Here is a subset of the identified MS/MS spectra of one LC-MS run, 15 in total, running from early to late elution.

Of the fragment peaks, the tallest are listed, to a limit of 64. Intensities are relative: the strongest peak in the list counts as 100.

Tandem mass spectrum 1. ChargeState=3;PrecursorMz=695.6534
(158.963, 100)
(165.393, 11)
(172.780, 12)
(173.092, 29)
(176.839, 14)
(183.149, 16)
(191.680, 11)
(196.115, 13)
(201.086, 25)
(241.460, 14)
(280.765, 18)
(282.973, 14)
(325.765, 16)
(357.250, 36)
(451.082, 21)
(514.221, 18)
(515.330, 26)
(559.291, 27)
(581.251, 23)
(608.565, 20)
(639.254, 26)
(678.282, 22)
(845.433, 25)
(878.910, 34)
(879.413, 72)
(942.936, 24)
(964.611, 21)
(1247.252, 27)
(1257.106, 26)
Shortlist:
1. AEQSHREGESEDTGNTPIK (confidence 0.90)
Intensity explained: 26%
Assignments: 173.092 is a2, 201.086 is b2, 357.250 is y3, 678.282 is b12^2, 845.433 is y8, 878.910 is y16^2, 942.936 is y17^2

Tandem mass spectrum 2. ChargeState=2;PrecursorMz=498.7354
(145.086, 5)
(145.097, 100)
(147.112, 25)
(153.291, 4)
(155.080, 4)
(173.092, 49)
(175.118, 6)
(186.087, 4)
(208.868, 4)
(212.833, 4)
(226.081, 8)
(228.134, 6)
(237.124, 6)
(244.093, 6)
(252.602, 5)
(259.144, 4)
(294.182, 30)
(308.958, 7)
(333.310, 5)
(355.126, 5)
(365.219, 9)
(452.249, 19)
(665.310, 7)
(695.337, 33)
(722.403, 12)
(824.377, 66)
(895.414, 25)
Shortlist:
1. TAENESAFK (confidence 0.99)
Intensity explained: 81%
Assignments: 145.097 is a2, 147.112 is y1, 155.080 is b2-H2O, 173.092 is b2, 226.081 is internal EN-H2O, 244.093 is internal EN, 294.182 is y2, 365.219 is y3, 452.249 is y4, 695.337 is y6, 824.377 is y7, 895.414 is y8

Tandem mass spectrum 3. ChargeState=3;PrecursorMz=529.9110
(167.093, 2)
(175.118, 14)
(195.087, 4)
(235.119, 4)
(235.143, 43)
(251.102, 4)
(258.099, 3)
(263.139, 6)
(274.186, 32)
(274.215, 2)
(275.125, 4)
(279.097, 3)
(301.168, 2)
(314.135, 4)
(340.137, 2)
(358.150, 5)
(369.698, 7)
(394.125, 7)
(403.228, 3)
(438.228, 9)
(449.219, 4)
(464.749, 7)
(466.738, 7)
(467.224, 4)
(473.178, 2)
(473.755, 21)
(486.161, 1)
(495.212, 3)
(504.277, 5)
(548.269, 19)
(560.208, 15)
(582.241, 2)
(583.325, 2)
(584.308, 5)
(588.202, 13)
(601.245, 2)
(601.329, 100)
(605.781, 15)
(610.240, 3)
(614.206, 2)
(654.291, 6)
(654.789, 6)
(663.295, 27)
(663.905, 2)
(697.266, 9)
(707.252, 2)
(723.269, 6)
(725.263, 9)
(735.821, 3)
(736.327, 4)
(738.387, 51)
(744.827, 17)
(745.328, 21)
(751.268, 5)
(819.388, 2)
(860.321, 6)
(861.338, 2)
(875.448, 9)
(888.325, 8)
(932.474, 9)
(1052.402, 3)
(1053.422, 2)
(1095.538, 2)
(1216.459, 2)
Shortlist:
1. VYDDYGHHPTEVR (confidence 0.99)
Intensity explained: 76%
Assignments: 167.093 is internal GH-CO, 175.118 is y1, 195.087 is internal GH, 235.119 is internal HP, 235.143 is a2, 251.102 is internal YD-CO, 263.139 is b2, 274.186 is y2, 275.125 is internal HH, 279.097 is internal YD, 301.168 is y5^2, 358.150 is internal YGH, 369.698 is y6^2, 394.125 is internal YDD, 403.228 is y3, 438.228 is y7^2, 466.738 is y8^2, 473.178 is internal DYGH, 495.212 is internal YGHH, 504.277 is y4, 548.269 is y9^2, 584.308 is y5-NH3, 601.329 is y5, 605.781 is y10^2, 654.291 is y11-H2O^2, 654.789 is y11-NH3^2, 663.295 is y11^2, 735.821 is y12-H2O^2, 736.327 is y12-H2O^2 iso1, 738.387 is y6, 744.827 is y12^2, 745.328 is y12^2 iso1, 875.448 is y7, 932.474 is y8, 1095.538 is y9

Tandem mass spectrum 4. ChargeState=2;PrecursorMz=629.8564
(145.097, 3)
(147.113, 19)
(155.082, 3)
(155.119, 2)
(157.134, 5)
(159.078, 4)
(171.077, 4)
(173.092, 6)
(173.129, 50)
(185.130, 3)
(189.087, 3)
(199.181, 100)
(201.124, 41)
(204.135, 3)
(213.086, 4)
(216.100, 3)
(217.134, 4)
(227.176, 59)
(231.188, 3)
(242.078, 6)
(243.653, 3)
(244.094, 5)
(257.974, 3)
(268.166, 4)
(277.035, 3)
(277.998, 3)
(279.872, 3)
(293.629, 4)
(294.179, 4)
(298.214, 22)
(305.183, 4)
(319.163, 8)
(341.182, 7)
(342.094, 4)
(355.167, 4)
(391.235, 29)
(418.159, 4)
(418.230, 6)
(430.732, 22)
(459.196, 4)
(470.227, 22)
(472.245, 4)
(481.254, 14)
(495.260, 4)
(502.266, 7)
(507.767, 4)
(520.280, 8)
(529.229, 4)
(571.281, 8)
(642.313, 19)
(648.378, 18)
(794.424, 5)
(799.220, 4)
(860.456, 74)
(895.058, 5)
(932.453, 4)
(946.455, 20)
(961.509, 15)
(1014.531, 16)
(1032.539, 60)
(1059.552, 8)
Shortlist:
1. LIATPDKEPFK (confidence 0.99)
Intensity explained: 67%
Assignments: 145.097 is internal AT-CO, 147.113 is y1, 155.082 is internal AT-H2O, 157.134 is internal IA-CO, 173.092 is internal AT, 185.130 is internal IA, 199.181 is a2, 213.086 is internal PD, 227.176 is b2, 294.179 is y2, 298.214 is b3, 341.182 is internal PDK, 391.235 is y3, 430.732 is y7^2, 470.227 is internal PDKE, 472.245 is y8-H2O^2, 481.254 is y8^2, 502.266 is y4-H2O, 507.767 is y9-H2O^2, 520.280 is y4, 648.378 is y5, 860.456 is y7, 961.509 is y8, 1014.531 is y9-H2O, 1032.539 is y9

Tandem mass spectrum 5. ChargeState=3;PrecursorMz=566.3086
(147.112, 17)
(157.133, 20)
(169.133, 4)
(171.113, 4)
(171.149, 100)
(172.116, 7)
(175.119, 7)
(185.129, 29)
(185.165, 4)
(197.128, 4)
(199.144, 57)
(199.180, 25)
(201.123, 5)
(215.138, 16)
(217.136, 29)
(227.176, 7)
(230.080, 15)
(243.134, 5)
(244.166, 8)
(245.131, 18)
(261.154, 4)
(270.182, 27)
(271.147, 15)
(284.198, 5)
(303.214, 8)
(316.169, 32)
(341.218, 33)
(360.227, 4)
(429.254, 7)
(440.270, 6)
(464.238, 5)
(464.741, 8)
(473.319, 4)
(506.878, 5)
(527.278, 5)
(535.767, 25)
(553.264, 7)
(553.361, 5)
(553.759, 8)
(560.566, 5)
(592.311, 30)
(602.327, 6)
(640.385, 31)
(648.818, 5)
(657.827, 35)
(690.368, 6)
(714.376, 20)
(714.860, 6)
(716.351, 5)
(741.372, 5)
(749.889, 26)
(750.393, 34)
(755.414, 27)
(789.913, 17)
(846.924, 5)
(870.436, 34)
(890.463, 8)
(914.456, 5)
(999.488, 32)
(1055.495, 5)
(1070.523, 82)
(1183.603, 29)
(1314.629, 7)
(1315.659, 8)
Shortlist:
1. VVALMLAEDDSIHRK (confidence 0.99)
Intensity explained: 74%
Assignments: 147.112 is y1, 157.133 is internal AL-CO, 171.113 is internal VA, 171.149 is a2, 185.129 is internal AL, 199.144 is b2, 201.123 is internal SI, 217.136 is internal LM-CO, 245.131 is internal LM, 270.182 is b3, 284.198 is internal VAL, 303.214 is y2, 316.169 is internal ALM, 429.254 is internal ALML, 440.270 is y3, 535.767 is y9^2, 553.361 is y4, 592.311 is y10^2, 640.385 is y5, 648.818 is y11-H2O^2, 657.827 is y11^2, 714.376 is y12^2, 741.372 is y13-NH3^2, 749.889 is y13^2, 750.393 is y13^2 iso1, 755.414 is y6, 870.436 is y7, 999.488 is y8, 1070.523 is y9, 1183.603 is y10, 1314.629 is y11

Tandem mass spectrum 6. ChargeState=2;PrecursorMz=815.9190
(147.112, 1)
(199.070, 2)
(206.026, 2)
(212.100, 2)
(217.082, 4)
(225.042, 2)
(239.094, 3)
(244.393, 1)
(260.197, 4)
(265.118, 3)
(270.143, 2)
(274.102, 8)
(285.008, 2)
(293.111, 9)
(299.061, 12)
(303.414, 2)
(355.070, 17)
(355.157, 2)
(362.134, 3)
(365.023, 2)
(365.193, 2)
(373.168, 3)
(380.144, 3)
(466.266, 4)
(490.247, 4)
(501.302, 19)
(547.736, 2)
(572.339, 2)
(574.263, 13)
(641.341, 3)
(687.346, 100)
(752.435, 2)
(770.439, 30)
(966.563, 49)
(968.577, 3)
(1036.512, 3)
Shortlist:
1. YESEGVPVPTAPSVAK (confidence 0.90)
Intensity explained: 43%
Assignments: 147.112 is y1, 265.118 is a2, 270.143 is internal PTA, 274.102 is internal SEG, 293.111 is b2, 362.134 is b3-H2O, 373.168 is internal SEGV, 380.144 is b3, 466.266 is internal PVPTA, 501.302 is y5, 572.339 is y6, 752.435 is y8-H2O, 770.439 is y8, 966.563 is y10

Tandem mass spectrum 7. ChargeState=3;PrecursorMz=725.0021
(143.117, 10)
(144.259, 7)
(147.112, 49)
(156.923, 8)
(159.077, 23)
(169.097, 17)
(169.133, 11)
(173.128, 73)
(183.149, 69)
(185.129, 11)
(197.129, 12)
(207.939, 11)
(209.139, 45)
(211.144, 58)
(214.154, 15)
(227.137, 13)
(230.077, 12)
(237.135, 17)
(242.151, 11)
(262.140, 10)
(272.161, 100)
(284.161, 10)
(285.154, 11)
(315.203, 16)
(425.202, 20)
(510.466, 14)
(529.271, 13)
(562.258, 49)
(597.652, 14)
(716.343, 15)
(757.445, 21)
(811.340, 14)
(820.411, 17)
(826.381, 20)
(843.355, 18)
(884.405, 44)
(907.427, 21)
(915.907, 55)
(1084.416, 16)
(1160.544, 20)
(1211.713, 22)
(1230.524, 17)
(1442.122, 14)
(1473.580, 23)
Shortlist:
1. TGIAPLFNEEQM(+15.99)TYHYDK (confidence 0.99)
Intensity explained: 35%
Assignments: 147.112 is y1, 159.077 is b2, 242.151 is internal GIA, 262.140 is y2, 272.161 is b3, 425.202 is y3, 562.258 is y4, 826.381 is y6, 915.907 is y14^2, 1230.524 is y9, 1473.580 is y11

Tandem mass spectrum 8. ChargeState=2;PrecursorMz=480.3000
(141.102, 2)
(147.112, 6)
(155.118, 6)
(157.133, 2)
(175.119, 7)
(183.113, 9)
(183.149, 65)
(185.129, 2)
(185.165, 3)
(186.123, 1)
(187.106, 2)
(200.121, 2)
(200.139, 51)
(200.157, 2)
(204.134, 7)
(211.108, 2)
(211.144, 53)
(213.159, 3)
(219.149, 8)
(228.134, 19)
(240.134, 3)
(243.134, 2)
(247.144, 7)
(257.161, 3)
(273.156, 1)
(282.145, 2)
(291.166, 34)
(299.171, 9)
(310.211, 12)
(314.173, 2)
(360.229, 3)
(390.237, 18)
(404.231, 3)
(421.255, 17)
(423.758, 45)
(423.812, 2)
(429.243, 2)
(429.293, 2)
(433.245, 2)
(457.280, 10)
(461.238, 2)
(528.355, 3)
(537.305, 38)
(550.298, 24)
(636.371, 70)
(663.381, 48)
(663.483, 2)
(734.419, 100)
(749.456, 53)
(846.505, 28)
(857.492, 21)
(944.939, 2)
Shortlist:
1. IPLVFVSGK (confidence 0.99)
Intensity explained: 57%
Assignments: 147.112 is y1, 183.149 is a2, 185.165 is internal LV-CO, 186.123 is y2-H2O, 187.106 is y2-NH3, 204.134 is y2, 211.144 is b2, 213.159 is internal LV, 219.149 is internal VF-CO, 247.144 is internal VF, 273.156 is y3-H2O, 291.166 is y3, 310.211 is internal PLV, 360.229 is internal LVF, 390.237 is y4, 423.758 is y8^2, 433.245 is internal VFVS, 457.280 is internal PLVF, 537.305 is y5, 636.371 is y6, 749.456 is y7, 846.505 is y8
Likely also present: NLALEFVR, charge 2, m/z 481.28; its peaks: 175.119 is y1, 228.134 is b2, 299.171 is b3, 421.255 is y3, 550.298 is y4, 663.381 is y5, 734.419 is y6

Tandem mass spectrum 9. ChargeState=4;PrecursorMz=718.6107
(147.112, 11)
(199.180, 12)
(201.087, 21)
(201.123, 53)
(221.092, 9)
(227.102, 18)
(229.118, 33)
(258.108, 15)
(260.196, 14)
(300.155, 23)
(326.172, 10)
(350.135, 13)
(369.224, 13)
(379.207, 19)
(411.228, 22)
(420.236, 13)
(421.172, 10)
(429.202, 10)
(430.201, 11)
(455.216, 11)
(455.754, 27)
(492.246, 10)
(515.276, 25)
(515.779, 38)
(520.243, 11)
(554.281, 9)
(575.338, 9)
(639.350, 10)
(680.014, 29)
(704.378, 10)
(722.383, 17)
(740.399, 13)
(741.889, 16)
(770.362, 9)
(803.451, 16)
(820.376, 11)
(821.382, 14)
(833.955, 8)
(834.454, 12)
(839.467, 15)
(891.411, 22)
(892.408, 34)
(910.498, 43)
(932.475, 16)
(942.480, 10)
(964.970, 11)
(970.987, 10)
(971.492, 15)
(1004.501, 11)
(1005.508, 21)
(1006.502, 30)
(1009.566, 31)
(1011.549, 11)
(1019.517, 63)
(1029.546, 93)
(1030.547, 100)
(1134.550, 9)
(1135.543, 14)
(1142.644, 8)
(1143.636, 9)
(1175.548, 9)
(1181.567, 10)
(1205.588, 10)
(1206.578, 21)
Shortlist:
1. YGEAVVSQPGGC(+57.02)AIGSRPIDLHLDGFR (confidence 0.90)
Intensity explained: 19%
Assignments: 221.092 is b2, 350.135 is b3, 379.207 is y3, 421.172 is b4, 492.246 is a5, 520.243 is b5, 680.014 is y19^3, 704.378 is y12-H2O^2, 741.889 is y13^2, 833.955 is y15^2, 834.454 is y15^2 iso1, 942.480 is y17^2, 970.987 is y18^2, 971.492 is y18^2 iso1, 1019.517 is y19^2
Likely also present: IHTSTVTVAVIPEVEVSEIK, charge 3, m/z 717.74; its peaks: 147.112 is y1, 260.196 is y2, 575.338 is y5, 639.350 is b6, 803.451 is y7, 839.467 is b8, 910.498 is b9, 1009.566 is b10, 1029.546 is y9

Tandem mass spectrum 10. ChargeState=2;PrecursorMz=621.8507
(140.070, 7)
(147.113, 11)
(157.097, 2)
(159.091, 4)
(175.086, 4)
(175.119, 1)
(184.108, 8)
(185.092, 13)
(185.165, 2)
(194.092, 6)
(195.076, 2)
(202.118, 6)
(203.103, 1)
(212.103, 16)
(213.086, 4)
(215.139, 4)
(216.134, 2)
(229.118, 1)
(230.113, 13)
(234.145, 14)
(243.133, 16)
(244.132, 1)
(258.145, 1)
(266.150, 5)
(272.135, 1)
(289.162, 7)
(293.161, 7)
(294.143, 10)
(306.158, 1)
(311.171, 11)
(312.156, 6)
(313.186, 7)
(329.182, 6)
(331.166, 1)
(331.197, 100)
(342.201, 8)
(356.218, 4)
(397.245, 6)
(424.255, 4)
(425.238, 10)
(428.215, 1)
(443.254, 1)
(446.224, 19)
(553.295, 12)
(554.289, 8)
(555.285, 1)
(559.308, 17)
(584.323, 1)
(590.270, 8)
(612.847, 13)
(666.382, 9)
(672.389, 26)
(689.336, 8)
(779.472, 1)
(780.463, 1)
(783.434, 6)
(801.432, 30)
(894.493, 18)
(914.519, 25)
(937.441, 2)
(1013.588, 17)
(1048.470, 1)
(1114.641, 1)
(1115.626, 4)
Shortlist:
1. QTVLEIIDPSK (confidence 0.99)
Intensity explained: 79%
Assignments: 147.113 is y1, 157.097 is internal PS-CO, 185.092 is internal PS, 202.118 is a2, 212.103 is b2-H2O, 213.086 is b2-NH3, 215.139 is internal LE-CO, 216.134 is y2-H2O, 229.118 is internal ID, 230.113 is b2, 234.145 is y2, 243.133 is internal LE, 311.171 is b3-H2O, 312.156 is b3-NH3, 313.186 is y3-H2O, 329.182 is b3, 331.197 is y3, 342.201 is internal VLE, 356.218 is internal LEI, 424.255 is b4-H2O, 425.238 is b4-NH3, 428.215 is y4-H2O, 446.224 is y4, 553.295 is b5-H2O, 559.308 is y5, 612.847 is prec-H2O^2, 666.382 is b6-H2O, 672.389 is y6, 779.472 is b7-H2O, 801.432 is y7, 894.493 is b8-H2O, 914.519 is y8, 1013.588 is y9, 1114.641 is y10

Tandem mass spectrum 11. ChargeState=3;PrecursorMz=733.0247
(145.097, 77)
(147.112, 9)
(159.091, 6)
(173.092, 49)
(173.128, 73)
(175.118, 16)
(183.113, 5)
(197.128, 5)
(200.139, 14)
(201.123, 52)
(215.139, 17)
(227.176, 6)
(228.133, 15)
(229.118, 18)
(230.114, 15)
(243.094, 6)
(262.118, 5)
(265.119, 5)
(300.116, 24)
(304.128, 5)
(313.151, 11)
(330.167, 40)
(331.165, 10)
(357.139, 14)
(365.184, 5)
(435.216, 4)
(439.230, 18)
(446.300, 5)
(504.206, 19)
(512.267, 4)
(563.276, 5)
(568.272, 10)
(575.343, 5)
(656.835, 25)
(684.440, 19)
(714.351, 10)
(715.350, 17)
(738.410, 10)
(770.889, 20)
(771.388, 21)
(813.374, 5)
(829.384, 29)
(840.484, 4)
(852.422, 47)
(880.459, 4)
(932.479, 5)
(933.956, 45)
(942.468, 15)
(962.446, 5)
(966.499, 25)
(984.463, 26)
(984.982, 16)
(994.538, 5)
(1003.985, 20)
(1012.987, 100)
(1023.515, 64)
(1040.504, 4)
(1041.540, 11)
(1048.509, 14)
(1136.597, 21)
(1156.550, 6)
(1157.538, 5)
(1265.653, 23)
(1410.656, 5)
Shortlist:
1. TAGTYYLDRDVINFETYR (confidence 0.99)
Intensity explained: 64%
Assignments: 145.097 is a2, 173.092 is b2, 175.118 is y1, 200.139 is internal IN-CO, 201.123 is internal LD-CO, 228.133 is internal IN, 229.118 is internal LD, 230.114 is b3, 262.118 is internal NF, 265.119 is internal TY, 313.151 is b4-H2O, 331.165 is b4, 439.230 is y3, 512.267 is y8-H2O^2, 568.272 is y4, 656.835 is y10^2, 714.351 is y11^2, 715.350 is y5, 770.889 is y12^2, 771.388 is y12^2 iso1, 829.384 is y6, 852.422 is y13^2, 933.956 is y14^2, 942.468 is y7, 1003.985 is y16-H2O^2, 1012.987 is y16^2, 1023.515 is y8-H2O, 1041.540 is y8, 1048.509 is y17^2, 1410.656 is y11-NH3

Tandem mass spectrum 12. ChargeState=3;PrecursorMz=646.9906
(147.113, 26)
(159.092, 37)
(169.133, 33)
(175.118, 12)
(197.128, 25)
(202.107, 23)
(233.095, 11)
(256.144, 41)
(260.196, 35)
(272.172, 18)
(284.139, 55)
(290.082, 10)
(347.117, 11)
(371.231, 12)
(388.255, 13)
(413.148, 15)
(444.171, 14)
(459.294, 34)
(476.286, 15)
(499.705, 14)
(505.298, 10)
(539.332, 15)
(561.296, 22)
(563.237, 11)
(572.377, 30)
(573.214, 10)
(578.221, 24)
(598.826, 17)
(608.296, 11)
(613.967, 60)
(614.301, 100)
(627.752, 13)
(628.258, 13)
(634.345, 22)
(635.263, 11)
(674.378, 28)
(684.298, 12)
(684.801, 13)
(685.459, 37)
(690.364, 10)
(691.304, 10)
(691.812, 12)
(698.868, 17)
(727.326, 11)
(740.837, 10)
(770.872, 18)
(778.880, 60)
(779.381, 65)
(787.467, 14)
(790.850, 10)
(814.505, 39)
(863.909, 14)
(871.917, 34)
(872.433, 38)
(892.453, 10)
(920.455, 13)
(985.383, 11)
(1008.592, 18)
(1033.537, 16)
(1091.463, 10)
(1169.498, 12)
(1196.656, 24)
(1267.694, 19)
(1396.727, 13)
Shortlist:
1. VPWC(+57.02)EAGMGHELLAQLK (confidence 0.99)
Intensity explained: 72%
Assignments: 147.113 is y1, 159.092 is imm(W), 169.133 is a2, 197.128 is b2, 256.144 is internal PW-CO, 260.196 is y2, 284.139 is internal PW, 290.082 is internal C(+57.02)E, 347.117 is internal WC(+57.02), 371.231 is y3-NH3, 388.255 is y3, 444.171 is internal PWC(+57.02), 459.294 is y4, 476.286 is y8^2, 563.237 is b10^2, 572.377 is y5, 573.214 is internal PWC(+57.02)E, 598.826 is y11^2, 613.967 is y16^3, 614.301 is y16^3 iso1, 627.752 is b11^2, 628.258 is b11^2 iso1, 634.345 is y12^2, 684.298 is b12^2, 684.801 is b12^2 iso1, 685.459 is y6, 690.364 is y13-NH3^2, 698.868 is y13^2, 740.837 is b13^2, 778.880 is y14^2, 779.381 is y14^2 iso1, 814.505 is y7, 871.917 is y15^2, 920.455 is y16^2, 1008.592 is y9, 1196.656 is y11, 1267.694 is y12, 1396.727 is y13

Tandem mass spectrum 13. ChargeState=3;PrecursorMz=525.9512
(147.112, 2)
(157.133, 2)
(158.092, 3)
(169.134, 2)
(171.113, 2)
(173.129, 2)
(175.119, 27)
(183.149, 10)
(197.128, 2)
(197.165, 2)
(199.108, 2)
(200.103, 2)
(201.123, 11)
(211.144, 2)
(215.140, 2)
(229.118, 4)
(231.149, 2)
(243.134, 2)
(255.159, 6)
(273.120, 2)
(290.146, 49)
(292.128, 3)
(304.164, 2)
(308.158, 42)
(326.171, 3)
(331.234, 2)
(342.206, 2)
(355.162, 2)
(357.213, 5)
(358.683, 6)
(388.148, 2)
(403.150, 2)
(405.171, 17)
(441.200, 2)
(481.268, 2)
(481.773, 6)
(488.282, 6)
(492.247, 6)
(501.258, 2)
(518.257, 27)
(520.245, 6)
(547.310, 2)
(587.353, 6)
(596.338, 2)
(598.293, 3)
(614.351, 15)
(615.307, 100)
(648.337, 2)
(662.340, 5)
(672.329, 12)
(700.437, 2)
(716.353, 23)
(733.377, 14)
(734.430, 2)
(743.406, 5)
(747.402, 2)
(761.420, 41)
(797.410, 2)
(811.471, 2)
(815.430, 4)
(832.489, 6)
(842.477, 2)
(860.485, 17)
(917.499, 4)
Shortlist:
1. KLDLSGFVTPLDDR (confidence 0.99)
Intensity explained: 80%
Assignments: 158.092 is y1-NH3, 171.113 is internal TP-CO, 173.129 is internal LS-CO, 175.119 is y1, 183.149 is internal PL-CO, 199.108 is internal TP, 201.123 is internal LS, 211.144 is internal PL, 229.118 is internal LD, 273.120 is y2-NH3, 290.146 is y2, 292.128 is internal SGF, 304.164 is internal GFV, 308.158 is y5^2, 326.171 is internal PLD, 357.213 is b3, 358.683 is y6^2, 388.148 is y3-NH3, 405.171 is y3, 441.200 is internal PLDD, 481.268 is b9^2, 501.258 is y9-H2O^2, 518.257 is y4, 596.338 is b6-H2O, 614.351 is b6, 615.307 is y5, 716.353 is y6, 743.406 is b7-H2O, 761.420 is b7, 797.410 is y7-H2O, 815.430 is y7, 832.489 is a8, 842.477 is b8-H2O, 860.485 is b8
Likely also present: GTFGVAQAIADSEAIK, charge 3, m/z 526.61; its peaks: 147.112 is y1, 331.234 is y3, 547.310 is y5, 662.340 is y6, 733.377 is y7, 917.499 is y9

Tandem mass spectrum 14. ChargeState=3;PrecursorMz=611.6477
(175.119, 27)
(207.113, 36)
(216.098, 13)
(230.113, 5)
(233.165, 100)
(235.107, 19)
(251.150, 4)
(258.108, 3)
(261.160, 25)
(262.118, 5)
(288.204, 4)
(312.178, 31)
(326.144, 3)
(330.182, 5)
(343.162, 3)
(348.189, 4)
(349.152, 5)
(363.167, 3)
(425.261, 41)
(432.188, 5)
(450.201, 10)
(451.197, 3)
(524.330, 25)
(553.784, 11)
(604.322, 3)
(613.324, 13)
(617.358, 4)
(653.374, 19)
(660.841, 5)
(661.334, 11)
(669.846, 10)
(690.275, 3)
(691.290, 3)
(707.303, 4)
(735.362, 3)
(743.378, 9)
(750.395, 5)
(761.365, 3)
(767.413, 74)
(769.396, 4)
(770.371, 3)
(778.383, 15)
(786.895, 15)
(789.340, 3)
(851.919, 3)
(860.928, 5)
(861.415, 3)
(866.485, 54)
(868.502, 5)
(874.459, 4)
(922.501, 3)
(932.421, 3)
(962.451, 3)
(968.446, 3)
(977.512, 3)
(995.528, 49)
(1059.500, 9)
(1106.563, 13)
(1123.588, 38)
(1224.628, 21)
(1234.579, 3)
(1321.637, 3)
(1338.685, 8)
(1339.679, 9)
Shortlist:
1. LFSFNTQEVNEVLHR (confidence 0.99)
Intensity explained: 88%
Assignments: 175.119 is y1, 207.113 is internal FS-CO, 216.098 is internal NT, 230.113 is internal TQ, 233.165 is a2, 235.107 is internal FS, 251.150 is internal LH, 258.108 is internal QE, 261.160 is b2, 262.118 is internal FN, 312.178 is y2, 330.182 is b3-H2O, 343.162 is internal EVN, 348.189 is b3, 349.152 is internal SFN, 363.167 is internal FNT, 425.261 is y3, 450.201 is internal SFNT, 524.330 is y4, 553.784 is y9-NH3^2, 653.374 is y5, 660.841 is y11-H2O^2, 661.334 is y11-NH3^2, 669.846 is y11^2, 743.378 is y12^2, 750.395 is y6-NH3, 767.413 is y6, 778.383 is y13-NH3^2, 786.895 is y13^2, 851.919 is y14-NH3^2, 866.485 is y7, 977.512 is y8-H2O, 995.528 is y8, 1106.563 is y9-NH3, 1123.588 is y9, 1224.628 is y10, 1321.637 is y11-NH3, 1338.685 is y11, 1339.679 is y11 iso1

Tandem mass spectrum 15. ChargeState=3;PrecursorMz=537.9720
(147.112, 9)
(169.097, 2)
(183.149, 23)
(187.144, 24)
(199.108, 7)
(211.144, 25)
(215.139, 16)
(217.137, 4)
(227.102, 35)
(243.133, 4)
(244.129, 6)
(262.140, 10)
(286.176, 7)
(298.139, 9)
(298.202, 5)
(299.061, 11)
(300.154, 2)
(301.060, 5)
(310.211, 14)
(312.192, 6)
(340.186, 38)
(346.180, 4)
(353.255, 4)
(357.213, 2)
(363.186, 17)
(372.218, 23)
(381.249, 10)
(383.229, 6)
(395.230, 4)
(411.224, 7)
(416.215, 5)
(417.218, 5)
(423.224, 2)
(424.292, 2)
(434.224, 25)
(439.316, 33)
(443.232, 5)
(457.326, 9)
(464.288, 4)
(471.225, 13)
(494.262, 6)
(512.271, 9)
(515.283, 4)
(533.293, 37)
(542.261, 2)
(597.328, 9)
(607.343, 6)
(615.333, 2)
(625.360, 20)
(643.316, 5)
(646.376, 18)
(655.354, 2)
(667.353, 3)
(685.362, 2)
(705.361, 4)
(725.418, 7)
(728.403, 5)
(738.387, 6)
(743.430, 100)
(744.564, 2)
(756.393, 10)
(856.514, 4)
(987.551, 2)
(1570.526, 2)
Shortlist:
1. TLAPEIMIPLVATDK (confidence 0.99)
Intensity explained: 82%
Assignments: 147.112 is y1, 169.097 is internal AP, 183.149 is internal IP-CO, 187.144 is a2, 199.108 is internal PE-CO, 211.144 is internal IP, 215.139 is b2, 227.102 is internal PE, 243.133 is internal EI, 244.129 is y2-H2O, 262.140 is y2, 286.176 is b3, 298.139 is internal APE, 310.211 is internal PLV, 340.186 is internal PEI, 363.186 is y3, 372.218 is y7^2, 381.249 is internal PLVA, 383.229 is b4, 411.224 is internal LAPE, 416.215 is y4-H2O, 434.224 is y4, 471.225 is internal PEIM, 494.262 is b5-H2O, 512.271 is b5, 515.283 is y5-H2O, 533.293 is y5, 597.328 is internal PLVATD, 607.343 is b6-H2O, 625.360 is b6, 646.376 is y6, 655.354 is y12-NH3^2, 725.418 is y7-H2O, 728.403 is a7, 738.387 is b7-H2O, 743.430 is y7, 756.393 is b7, 856.514 is y8, 987.551 is y9

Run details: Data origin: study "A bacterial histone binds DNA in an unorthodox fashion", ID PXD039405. Sample conditions: organism: Bdellovibrio bacteriovorus; material: cells; extract: whole cell extract; method: Q Exactive, HCD, 120 min gradient. Protease used: trypsin. The peptide ions were fragmented by HCD.